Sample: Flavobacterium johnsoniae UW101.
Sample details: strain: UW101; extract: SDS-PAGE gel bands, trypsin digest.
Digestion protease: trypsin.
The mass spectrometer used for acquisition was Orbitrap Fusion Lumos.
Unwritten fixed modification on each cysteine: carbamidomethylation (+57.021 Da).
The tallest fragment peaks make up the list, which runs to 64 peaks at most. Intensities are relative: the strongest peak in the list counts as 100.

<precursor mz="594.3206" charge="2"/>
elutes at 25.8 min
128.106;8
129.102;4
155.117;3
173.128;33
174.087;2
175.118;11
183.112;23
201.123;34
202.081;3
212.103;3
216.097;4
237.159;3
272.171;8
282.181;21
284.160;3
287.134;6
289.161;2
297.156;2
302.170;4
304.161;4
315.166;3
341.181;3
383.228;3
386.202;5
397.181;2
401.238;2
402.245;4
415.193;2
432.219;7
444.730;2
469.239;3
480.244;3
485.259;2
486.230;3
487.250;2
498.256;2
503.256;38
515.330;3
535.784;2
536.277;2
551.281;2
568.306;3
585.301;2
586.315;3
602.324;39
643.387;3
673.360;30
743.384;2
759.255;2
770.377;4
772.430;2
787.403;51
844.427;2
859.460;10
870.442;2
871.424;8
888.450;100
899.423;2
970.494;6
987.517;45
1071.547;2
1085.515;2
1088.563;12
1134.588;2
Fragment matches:
175.118	y1 +R
304.161	y2 +E
432.219	y3 +Q
503.256	y4 +A
602.324	y5 +V
673.360	y6 +A
787.403	y7 +N
888.450	y8 +T
444.730	y8^2+
987.517	y9 +V
1088.563	y10 +T
201.123	b2 +VT
401.238	b4 +VT
586.315	b6 +NA
287.134	y2-NH3
415.193	y3-NH3
486.230	y4-NH3
585.301	y5-NH3
770.377	y7-NH3
870.442	y8-H2O
871.424	y8-NH3
970.494	y9-NH3
485.259	y9-H2O^2+
1071.547	y10-NH3
535.784	y10-H2O^2+
536.277	y10-NH3^2+
183.112	b2-H2O
282.181	b3-H2O
383.228	b4-H2O
498.256	b5-NH3
568.306	b6-H2O
173.128	a2
216.097	TN internal
284.160	TVT-H2O internal
297.156	VTN-H2O internal
302.170	TVT internal
315.166	VTN internal
386.202	VTNA internal
Top candidate: VTVTNAVAQER, 99%
Formula: C49H86N16O18
Monoisotopic mass: 1186.6306 Da
Error: -3.3 ppm
Matched intensity: 86%
Backbone bonds with an ion: 10 of 10
Protein: BatD-like protein (Fjoh_0722, A5FM14)
Organism: Flavobacterium johnsoniae
Neutral mass: 1186.627 Da
Residues whose order the peaks leave open: none